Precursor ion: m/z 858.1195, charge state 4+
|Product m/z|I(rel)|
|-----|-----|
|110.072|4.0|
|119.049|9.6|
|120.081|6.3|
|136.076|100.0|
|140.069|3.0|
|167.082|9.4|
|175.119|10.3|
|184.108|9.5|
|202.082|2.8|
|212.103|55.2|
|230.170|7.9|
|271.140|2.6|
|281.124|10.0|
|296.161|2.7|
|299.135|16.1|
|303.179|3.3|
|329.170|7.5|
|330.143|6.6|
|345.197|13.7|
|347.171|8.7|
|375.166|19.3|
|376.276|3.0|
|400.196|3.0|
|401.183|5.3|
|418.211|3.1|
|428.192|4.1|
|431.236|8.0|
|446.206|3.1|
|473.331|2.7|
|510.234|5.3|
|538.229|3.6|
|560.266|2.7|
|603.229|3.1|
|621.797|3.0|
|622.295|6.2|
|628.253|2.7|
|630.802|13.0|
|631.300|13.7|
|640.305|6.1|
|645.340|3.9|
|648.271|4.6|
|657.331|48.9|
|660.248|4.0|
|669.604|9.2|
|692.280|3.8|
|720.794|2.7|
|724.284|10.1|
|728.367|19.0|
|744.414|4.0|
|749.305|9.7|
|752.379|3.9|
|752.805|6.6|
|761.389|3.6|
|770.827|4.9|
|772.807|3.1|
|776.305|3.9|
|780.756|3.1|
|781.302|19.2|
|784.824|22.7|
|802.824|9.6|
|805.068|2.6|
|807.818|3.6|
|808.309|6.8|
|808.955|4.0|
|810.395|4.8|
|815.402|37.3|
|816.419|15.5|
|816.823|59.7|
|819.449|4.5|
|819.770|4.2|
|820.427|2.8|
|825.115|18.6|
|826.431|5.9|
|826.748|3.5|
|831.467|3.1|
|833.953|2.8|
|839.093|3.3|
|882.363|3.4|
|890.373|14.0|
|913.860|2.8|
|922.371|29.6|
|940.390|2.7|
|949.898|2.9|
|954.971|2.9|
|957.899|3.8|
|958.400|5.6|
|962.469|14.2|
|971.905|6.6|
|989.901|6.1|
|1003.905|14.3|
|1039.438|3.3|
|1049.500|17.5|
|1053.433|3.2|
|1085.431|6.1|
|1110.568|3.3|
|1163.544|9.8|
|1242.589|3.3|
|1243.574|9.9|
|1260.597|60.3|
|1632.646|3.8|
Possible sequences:
#1 [TMT6plex]-DGPM[Oxidation]C[Carbamidomethyl]M[Oxidation]HDNQGGAPNYYPNSFSAPEQQR, 99%
PTMs: a TMT 6/10/11-plex tag on the N-terminus, oxidation on M4, carbamidomethylation on C5 and oxidation on M6; Precursor error: +1.2 ppm; Backbone bonds with an ion: 18 of 27; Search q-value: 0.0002; Protein's organism: Mus musculus; Precursor neutral mass: 3428.449 Da; Order not shown by the fragments: G2-D8, P14-N15, P24-E25
Peaks accounted for: 110.072 imm(H); 120.081 imm(F); 136.076 imm(Y); 175.119 y1+; 184.108 int. PN-CO; 202.082 int. NS; 212.103 int. PN; 230.170 tag ion; 281.124 int. PNS-H2O; 299.135 int. PNS; 303.179 y2+; 329.170 y5++; 345.197 b1+; 375.166 int. PNY; 431.236 y3+; 446.206 int. APNY; 538.229 int. PNYY; 603.229 b8++; 621.797 y11-H2O++; 622.295 y11-NH3++; 630.802 y11++; 631.300 y11++ iso1; 640.305 y5-NH3+; 657.331 y5+; 660.248 b9++; 724.284 b10++; 728.367 y6+; 781.302 b12++; 807.818 b13-H2O++; 808.309 b13-NH3++; 815.402 y7+; 816.823 b13++; 913.860 b15-NH3++; 922.371 b15++; 962.469 y8+; 1003.905 b16++; 1049.500 y9+; 1085.431 b17++; 1163.544 y10+; 1242.589 y11-H2O+; 1243.574 y11-NH3+; 1260.597 y11+; 1632.646 b13+

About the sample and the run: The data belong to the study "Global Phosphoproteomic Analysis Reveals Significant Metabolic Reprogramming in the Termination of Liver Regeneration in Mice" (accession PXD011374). Organism: Mus musculus. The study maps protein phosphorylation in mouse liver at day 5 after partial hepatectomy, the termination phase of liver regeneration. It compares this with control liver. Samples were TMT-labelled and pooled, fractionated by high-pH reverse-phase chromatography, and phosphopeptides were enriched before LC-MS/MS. Sample conditions: material: liver; extract: phosphopeptides (IMAC enrichment). The sample was digested using trypsin. Mass spectrometer: Q Exactive Plus. Fragmentation method: HCD.